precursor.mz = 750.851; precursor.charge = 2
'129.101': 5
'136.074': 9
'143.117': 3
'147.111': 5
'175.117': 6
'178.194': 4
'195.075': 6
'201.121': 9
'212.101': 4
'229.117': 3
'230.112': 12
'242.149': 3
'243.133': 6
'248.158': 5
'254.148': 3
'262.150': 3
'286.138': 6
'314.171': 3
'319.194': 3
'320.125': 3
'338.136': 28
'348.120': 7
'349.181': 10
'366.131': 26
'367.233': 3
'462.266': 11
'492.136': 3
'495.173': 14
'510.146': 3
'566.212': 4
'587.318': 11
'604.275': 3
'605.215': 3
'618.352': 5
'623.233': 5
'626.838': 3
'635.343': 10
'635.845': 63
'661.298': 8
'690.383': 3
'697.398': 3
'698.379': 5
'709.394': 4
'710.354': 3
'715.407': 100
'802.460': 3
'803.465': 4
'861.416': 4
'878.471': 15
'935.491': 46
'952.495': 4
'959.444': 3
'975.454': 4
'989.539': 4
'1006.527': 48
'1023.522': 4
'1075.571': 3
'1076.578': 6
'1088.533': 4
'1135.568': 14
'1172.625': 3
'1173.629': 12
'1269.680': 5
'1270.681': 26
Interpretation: C[Trioxidation]TIEAGYPGVLSSR
Chance of being right: 85%
Modified residues: trioxidation on C1 | Calculated monoisotopic mass: 1499.6926 Da | Explained intensity: 59% | From protein: Retinaldehyde-binding protein 1 (RLBP1, P12271) | Location: 138-151 | Measured neutral mass: 1499.687 Da
Assigned peaks: imm(Y) = 136.074; y(1) = 175.117; internal-LS = 201.121; internal-IE = 243.133; internal-PGV = 254.148; y(2) = 262.150; internal-IEA = 314.171; a(3) = 338.136; b(3)-H2O = 348.120; y(3) = 349.181; b(3) = 366.131; internal-PGVL = 367.233; y(4) = 462.266; b(4) = 495.173; b(5) = 566.212; b(6)-H2O = 605.215; y(6) = 618.352; b(6) = 623.233; y(7)-H2O = 697.398; y(7)-NH3 = 698.379; y(7) = 715.407; y(8) = 878.471; y(9) = 935.491; y(10) = 1006.527; y(11) = 1135.568

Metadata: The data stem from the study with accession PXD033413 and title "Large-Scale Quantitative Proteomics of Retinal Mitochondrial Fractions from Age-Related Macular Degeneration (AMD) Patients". The specimen is from Homo sapiens. Recorded for this sample: material: retinal pigment epithelium, organelle-enriched fraction; clinical group: early AMD (Minnesota Grading System stage 2). The protease here was trypsin. Measurements were performed with Orbitrap Fusion Lumos as the instrument.